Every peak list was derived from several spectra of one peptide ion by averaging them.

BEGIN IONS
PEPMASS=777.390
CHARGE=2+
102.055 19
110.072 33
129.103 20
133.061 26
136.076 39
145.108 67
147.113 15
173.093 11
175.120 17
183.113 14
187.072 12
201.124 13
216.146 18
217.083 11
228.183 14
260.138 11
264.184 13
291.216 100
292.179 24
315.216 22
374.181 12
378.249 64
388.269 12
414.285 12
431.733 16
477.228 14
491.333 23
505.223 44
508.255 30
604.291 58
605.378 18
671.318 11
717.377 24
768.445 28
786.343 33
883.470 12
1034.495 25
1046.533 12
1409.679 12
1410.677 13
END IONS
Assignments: E immonium 102.055, Y immonium 136.076, cleaved tag 145.108, int(LS-H2O) 183.113, int(LS) 201.124, int(SE) 217.083, a1 264.184, y1 291.216, b1 292.179, y2 378.249, y3 491.333, b3 508.255, y4 605.378, b4 671.318, y5 768.445, b5 786.343, y6 883.470, y7 1046.533
Proposed sequence: [+144.1021]-FSEYDYNLSK[+144.1021] 0.99
Mods: an iTRAQ 4-plex tag on the N-terminus and an iTRAQ 4-plex tag on K10; Calculated monoisotopic mass: 1552.7653 Da; Backbone bonds with an ion: 8 of 9

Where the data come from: Species of origin: Plasmodium falciparum. Ions fragmented via HCD.